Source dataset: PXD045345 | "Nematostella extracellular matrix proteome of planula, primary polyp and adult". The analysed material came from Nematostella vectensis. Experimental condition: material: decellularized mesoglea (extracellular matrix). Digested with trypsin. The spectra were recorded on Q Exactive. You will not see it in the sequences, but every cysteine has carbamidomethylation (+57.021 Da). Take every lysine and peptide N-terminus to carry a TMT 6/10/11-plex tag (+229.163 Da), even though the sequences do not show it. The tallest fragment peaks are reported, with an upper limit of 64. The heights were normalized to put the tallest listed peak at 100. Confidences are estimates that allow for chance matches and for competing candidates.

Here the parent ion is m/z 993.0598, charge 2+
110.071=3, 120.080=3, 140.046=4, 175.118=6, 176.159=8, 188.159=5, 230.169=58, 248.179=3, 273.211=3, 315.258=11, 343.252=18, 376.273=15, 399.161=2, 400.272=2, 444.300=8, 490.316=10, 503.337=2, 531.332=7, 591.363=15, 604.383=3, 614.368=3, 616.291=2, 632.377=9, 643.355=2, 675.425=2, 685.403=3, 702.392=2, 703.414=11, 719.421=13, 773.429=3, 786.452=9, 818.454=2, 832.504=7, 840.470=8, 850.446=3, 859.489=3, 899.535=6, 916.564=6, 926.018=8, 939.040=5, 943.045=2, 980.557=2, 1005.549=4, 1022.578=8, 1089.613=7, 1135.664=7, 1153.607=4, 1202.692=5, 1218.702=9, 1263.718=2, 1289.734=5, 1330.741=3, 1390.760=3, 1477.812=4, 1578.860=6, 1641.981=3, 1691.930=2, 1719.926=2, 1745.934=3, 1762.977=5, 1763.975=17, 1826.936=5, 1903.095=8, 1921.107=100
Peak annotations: {"376.273": "y1", "490.316": "y2", "591.363": "y3", "719.421": "y4", "832.504": "y5", "1022.578": "y6", "1135.664": "y7", "343.252": "b1", "444.300": "b2", "531.332": "b3", "632.377": "b4", "703.414": "b5", "850.446": "b6", "1153.607": "b8", "702.392": "y4-17", "1005.549": "y6-17", "1218.702": "y8-64", "1289.734": "y9-64", "1477.812": "y11-64", "1578.860": "y12-64", "614.368": "b4-18", "685.403": "b5-18", "786.452": "b6-64", "899.535": "b7-64", "1089.613": "b8-64", "1202.692": "b9-64", "1330.741": "b10-64", "315.258": "a1", "503.337": "a3", "604.383": "a4", "675.425": "a5", "230.169": "whole tag"}
Proposed sequence: LTSTAM(+15.99)LW(+3.99)LQTNK
Confidence: very likely
Modifications: oxidation on M6 and oxidation to kynurenine on W8
Theoretical neutral mass: 1984.1069 Da
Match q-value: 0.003
Neutral mass: 1984.105 Da